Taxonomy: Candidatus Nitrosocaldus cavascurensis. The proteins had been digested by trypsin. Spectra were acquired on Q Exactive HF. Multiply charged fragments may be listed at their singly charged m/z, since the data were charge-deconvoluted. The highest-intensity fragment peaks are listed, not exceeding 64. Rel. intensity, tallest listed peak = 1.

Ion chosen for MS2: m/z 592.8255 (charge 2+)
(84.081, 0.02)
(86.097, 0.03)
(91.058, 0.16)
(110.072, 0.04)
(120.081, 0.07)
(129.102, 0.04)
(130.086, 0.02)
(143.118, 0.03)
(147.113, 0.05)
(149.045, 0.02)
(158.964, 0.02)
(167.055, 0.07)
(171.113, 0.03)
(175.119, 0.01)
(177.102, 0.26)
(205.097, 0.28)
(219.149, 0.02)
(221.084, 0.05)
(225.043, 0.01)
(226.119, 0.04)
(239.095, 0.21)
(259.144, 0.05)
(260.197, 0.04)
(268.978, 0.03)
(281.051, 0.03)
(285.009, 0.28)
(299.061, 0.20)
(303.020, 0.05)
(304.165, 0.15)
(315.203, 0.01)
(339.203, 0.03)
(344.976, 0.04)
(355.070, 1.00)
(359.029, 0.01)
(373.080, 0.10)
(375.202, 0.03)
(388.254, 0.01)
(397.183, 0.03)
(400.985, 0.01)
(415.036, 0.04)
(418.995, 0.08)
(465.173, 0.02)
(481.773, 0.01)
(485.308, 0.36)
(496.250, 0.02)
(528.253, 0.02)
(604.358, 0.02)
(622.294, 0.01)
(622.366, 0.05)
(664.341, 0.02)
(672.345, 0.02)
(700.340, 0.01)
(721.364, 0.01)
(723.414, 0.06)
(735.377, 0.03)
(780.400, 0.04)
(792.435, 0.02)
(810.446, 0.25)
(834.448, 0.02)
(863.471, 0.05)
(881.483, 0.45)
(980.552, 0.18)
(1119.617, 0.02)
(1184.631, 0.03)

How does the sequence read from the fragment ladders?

The precursor at m/z 592.8255, charge 2+, has a neutral mass of 1183.636 Da.

y series, C-terminal residue first, counted from water plus a proton (19.018):
y1 147.113: +128.095 = K
y2 260.197: +113.084 = L/I
y3 388.254: +128.057 = Q
y4 485.308: +97.054 = P
y5 622.366: +137.058 = H
y6 723.414: +101.048 = T
y7 810.446: +87.032 = S
y8 881.483: +71.037 = A
y9 980.552: +99.069 = V
From the end of the y ladder to the whole peptide (MH+): 204.09 = maybe F + G; order not shown

Reading the b ions from the N-terminus, with a proton (1.007) as the start:
b2 205.097: +204.090 = maybe F + G; order not shown
b3 304.165: +99.068 = V
b4 375.202: +71.037 = A
b 700.340: +325.138 = unidentified residues

Together the steps give [gap 204.090]VASTHPQLK, with each open stretch written as its mass. Leu and Ile weigh the same, so both are written L.

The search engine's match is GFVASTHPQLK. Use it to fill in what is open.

Gap 204.090 -> GF (204.090)
The whole peptide comes to 1183.635 Da, against 1183.636 measured.

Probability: 99%
Marked peaks:
mz,ion
84.081,imm(K-NH3)
86.097,imm(L/I)
110.072,imm(H)
120.081,imm(F)
129.102,y1-H2O
130.086,y1-NH3
143.118,internal VA-CO
147.113,y1
171.113,internal VA
177.102,a2
205.097,b2
226.119,internal PQ
260.197,y2
304.165,b3
339.203,internal PQL
375.202,b4
388.254,y3
397.183,internal ASTH
481.773,y9-H2O 2+
485.308,y4
622.366,y5
672.345,a7
700.340,b7
723.414,y6
792.435,y7-H2O
810.446,y7
863.471,y8-H2O
881.483,y8
980.552,y9
1184.631,prec